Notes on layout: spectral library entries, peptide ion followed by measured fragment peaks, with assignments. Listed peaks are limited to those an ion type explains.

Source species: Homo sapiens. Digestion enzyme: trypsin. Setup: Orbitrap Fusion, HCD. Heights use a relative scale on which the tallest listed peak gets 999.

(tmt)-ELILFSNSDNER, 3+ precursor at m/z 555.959
[120.080, 999] "Imm-F"
[585.379, 739] "b3"
[472.296, 564] "b2"
[698.463, 363] "b4"
[359.211, 249] "b1"
[821.336, 242] "y7"
[418.204, 196] "y3"
[620.261, 156] "y5"
[175.118, 137] "y1"
[734.303, 134] "y6"
[968.408, 97] "y8"
[444.300, 95] "a2"
[804.316, 78] "y7-NH3"
[717.280, 57] "y6-NH3"
[533.231, 54] "y4"
[202.081, 46] "int SN"
[401.176, 40] "y3-NH3"
[230.170, 39] "intact tag"
[803.325, 37] "y7-H2O"
[951.384, 35] "y8-NH3"
[207.112, 35] "int FS-CO"
[670.466, 31] "a4"
[244.093, 30] "int NE"
[331.216, 28] "a1"
[304.162, 25] "y2"
[845.530, 24] "b5"
[235.108, 22] "int FS"
[602.250, 22] "y5-H2O"
[174.087, 22] "int SN-CO"
[950.395, 19] "y8-H2O"
[516.203, 14] "y4-NH3"
[184.071, 12] "int SN-H2O"
[158.091, 12] "y1-NH3"
[402.168, 12] "y7-H2O++"
[226.081, 11] "int NE-H2O"
[817.532, 10] "a5"
Estimated confidence: 99%

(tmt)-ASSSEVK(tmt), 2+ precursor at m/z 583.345
[230.170, 999] "intact tag"
[376.275, 374] "y1"
[865.481, 108] "y6"
[301.207, 107] "b1"
[790.414, 99] "b6"
[273.212, 98] "a1"
[475.345, 91] "y2"
[388.239, 53] "b2"
[778.444, 51] "y5"
[574.337, 49] "p-H2O++"
[562.299, 44] "b4"
[475.269, 42] "b3"
[604.390, 37] "y3"
[360.246, 31] "a2"
[762.414, 31] "a6"
Estimated confidence: 98%

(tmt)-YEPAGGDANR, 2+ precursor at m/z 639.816
[230.169, 999] "intact tag"
[757.357, 851] "y8"
[360.198, 834] "y3"
[522.275, 702] "b2"
[175.119, 567] "y1"
[919.435, 443] "b7"
[393.233, 407] "b1"
[365.237, 261] "a1"
[494.280, 259] "a2"
[886.401, 176] "y9"
[158.092, 163] "y1-NH3"
[690.363, 161] "b4"
[272.135, 155] "y2-NH3"
[740.335, 137] "y8-NH3"
[398.169, 120] "int PAGGD"
[343.171, 96] "y3-NH3"
[589.269, 91] "y6"
[747.388, 82] "b5"
[804.412, 74] "b6"
[990.467, 74] "b8"
[230.077, 73] "int GGD"
[868.384, 63] "y9-H2O"
[301.113, 62] "int DAN"
[619.332, 61] "b3"
[660.301, 55] "y7"
[289.161, 51] "y2"
[458.193, 50] "y4-NH3"
[662.367, 47] "a4"
[186.087, 45] "int AN"
[283.139, 43] "int PAGG"
[169.097, 43] "int PA"
[631.307, 43] "p-NH3++"
[630.810, 37] "p-H2O++"
Estimated confidence: 99%

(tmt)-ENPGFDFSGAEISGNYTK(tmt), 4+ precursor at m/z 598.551
[120.080, 999] "Imm-F"
[473.254, 570] "b2"
[477.322, 448] "y2"
[627.328, 388] "b4"
[376.275, 370] "y1"
[889.425, 360] "b6"
[136.075, 274] "Imm-Y"
[230.170, 210] "intact tag"
[898.481, 153] "y6"
[640.387, 135] "y3"
[235.108, 109] "int FS"
[417.177, 100] "int PGFD"
[811.450, 97] "y5"
[359.210, 92] "b1"
[345.140, 83] "int SGAE"
[774.399, 80] "b5"
[314.169, 75] "int AEI"
[258.109, 71] "int GAE"
[216.097, 70] "int SGA"
[881.458, 69] "y6-NH3"
[145.060, 66] "int SG"
[201.087, 66] "int AE"
[263.103, 64] "int FD"
[746.405, 58] "a5"
[754.426, 52] "y4"
[259.104, 45] "int SGN"
[794.425, 43] "y5-NH3"
[1011.569, 40] "y7"
[880.469, 34] "y6-H2O"
[622.381, 32] "y3-H2O"
[1036.491, 31] "b7"
[172.072, 25] "int GN"
[155.081, 24] "int PG"
[201.124, 24] "int IS"
[570.311, 24] "b3"
[610.301, 24] "b4-NH3"
[626.329, 23] "y10-NH3++"
[217.097, 23] "int FS-H2O"
[207.111, 21] "int FS-CO"
[331.218, 21] "a1"
[1380.618, 19] "b11"
Estimated confidence: 99%

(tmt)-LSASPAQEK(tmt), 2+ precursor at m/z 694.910
[230.169, 999] "intact tag"
[376.274, 299] "y1"
[801.464, 211] "y5"
[685.905, 145] "p-H2O++"
[588.351, 142] "b4"
[343.254, 137] "b1"
[430.286, 128] "b2"
[1046.561, 126] "y8"
[704.412, 125] "y4"
[501.322, 116] "b3"
[315.258, 99] "a1"
[941.520, 83] "y7-H2O"
[505.312, 69] "y2"
[888.496, 68] "y6"
[633.376, 60] "y3"
[685.413, 57] "b5"
[560.357, 51] "a4"
[1013.547, 48] "b8"
[687.378, 42] "y4-NH3"
[473.330, 41] "a3"
[959.529, 39] "y7"
[884.505, 37] "b7"
Estimated confidence: 99%